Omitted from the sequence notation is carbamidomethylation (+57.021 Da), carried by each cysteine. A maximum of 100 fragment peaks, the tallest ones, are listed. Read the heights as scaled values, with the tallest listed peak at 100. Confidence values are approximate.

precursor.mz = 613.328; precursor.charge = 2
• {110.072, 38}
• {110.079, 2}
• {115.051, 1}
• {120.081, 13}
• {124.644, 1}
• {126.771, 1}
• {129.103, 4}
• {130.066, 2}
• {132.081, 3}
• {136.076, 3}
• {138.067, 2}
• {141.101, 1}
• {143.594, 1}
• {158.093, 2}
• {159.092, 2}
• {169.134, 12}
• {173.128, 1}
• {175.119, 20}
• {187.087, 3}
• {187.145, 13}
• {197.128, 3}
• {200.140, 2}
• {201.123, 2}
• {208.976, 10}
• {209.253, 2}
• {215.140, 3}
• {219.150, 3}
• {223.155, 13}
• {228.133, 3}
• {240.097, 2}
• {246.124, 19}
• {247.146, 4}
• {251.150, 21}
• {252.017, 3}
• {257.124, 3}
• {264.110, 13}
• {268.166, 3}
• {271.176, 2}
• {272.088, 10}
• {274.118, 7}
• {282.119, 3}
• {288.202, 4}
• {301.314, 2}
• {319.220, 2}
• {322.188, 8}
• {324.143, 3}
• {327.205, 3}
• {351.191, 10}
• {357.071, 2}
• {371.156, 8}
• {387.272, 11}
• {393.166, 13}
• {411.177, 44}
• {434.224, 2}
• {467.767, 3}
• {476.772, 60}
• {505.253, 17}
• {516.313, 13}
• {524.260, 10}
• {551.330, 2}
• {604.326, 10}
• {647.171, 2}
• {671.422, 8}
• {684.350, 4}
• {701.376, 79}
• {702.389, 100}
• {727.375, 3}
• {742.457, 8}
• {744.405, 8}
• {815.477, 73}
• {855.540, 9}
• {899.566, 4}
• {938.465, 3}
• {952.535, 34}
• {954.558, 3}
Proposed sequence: SWHLWEVLR, firm, 99%
Cleavages seen: 7 of 8
Species: Homo sapiens
Measured neutral mass: 1224.641 Da
Identified fragments: immonium H = 110.07; y1-NH3 = 158.09; immonium W = 159.09; y1 = 175.12; HL-CO internal = 223.16; a2 = 246.12; HL internal = 251.15; y2-NH3 = 271.18; b2 = 274.12; y2 = 288.20; WH internal = 324.14; y3 = 387.27; b3-H2O = 393.17; b3 = 411.18; y7-H2O^2 = 467.77; y7^2 = 476.77; y4 = 516.31; b4 = 524.26; prec-H2O^2 = 604.33; y5 = 702.39; y6 = 815.48; y7 = 952.54

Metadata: The sample is from Homo sapiens. The spectra were recorded with HCD fragmentation.